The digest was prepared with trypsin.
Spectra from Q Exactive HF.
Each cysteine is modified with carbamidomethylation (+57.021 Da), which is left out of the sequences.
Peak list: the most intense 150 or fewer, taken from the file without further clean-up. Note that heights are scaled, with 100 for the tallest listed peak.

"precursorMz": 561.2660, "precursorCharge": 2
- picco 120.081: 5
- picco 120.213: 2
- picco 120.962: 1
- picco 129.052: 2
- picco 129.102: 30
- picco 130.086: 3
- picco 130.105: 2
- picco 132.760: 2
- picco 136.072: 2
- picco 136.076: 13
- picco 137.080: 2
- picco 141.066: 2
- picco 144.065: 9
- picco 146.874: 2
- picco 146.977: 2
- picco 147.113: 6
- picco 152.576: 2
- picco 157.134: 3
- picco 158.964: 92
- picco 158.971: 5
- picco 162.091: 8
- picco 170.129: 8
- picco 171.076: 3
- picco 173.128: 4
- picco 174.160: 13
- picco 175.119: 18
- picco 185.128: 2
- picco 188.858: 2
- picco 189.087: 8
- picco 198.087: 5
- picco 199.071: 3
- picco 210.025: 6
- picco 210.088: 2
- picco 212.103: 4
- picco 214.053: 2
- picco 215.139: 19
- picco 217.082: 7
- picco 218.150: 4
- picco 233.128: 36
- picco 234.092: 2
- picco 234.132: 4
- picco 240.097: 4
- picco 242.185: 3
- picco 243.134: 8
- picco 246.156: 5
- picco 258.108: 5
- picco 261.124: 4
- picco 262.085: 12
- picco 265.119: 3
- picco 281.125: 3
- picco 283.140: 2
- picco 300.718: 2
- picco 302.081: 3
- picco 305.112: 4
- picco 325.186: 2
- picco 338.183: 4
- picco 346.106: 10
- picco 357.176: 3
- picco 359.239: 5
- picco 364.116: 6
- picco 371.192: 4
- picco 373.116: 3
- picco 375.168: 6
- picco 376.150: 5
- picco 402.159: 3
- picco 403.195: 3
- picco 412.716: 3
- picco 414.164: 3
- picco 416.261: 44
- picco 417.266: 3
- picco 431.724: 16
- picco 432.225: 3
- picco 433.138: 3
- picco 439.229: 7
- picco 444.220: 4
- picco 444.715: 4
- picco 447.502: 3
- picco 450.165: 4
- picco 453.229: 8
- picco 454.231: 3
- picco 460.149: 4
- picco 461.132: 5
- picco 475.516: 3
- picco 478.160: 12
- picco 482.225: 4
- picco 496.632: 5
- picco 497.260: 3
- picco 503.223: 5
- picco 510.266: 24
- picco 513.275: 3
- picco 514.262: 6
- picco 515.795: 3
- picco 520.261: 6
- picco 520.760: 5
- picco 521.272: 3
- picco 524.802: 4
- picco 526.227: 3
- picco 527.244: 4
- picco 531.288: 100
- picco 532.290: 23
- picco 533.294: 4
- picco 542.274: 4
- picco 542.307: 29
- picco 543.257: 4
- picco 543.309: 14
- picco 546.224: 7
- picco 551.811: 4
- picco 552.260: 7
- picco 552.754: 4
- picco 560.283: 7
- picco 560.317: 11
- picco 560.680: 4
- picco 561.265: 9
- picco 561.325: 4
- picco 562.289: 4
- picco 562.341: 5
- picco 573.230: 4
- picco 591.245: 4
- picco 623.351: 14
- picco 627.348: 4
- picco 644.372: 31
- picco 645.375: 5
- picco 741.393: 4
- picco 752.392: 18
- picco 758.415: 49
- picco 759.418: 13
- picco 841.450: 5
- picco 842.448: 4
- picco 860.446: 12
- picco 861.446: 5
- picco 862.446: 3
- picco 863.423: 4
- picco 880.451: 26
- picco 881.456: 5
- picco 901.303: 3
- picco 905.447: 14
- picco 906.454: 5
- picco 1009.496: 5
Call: DTM[+15.9949]NIN[+0.9840]GLAR
How sure: confident
Other candidates: none close
Formula: C44H76N14O18S; Calculated mass: 1120.5183 Da; Precursor mass error: -0.7 ppm; Cleavages seen: 8 of 9; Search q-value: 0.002; Neutral mass: 1120.517 Da; Order not fixed by the main ion series: D1-T2
Peak annotations: y5 = 531.29 | y7 = 758.42 | y4 = 416.26 | y6 = 644.37 | y5 iso1 = 532.29 | y1 = 175.12 | y8 = 905.45 | y7 iso1 = 759.42 | b4 = 478.16 | b3-H2O = 346.11 | precursor++ = 561.27 | y8++ = 453.23 | a2 = 189.09 | b2 = 217.08 | precursor-H2O++ = 552.26 | internal M[+15.9949]NI = 375.17 | b3 = 364.12 | y5-NH3 = 514.26 | y2 = 246.16 | y8 iso1 = 906.45 | y6 iso1 = 645.38 | y8-CH4SO = 841.45 | b4-NH3 = 461.13 | y3 = 359.24 | b5 = 591.25 | y6-NH3 = 627.35 | y7-NH3 = 741.39 | b5-H2O = 573.23 | y8-CH4SO iso1 = 842.45 | y8-NH3++ = 444.72 | precursor-NH3++ = 552.75 | y5 iso2 = 533.29 | a4 = 450.17 | b5-CH4SO = 527.24 | b4-H2O = 460.15 | b4-CH4SO = 414.16 | y4 iso1 = 417.27 | internal N[+0.9840]GLA = 357.18 | b2-H2O = 199.07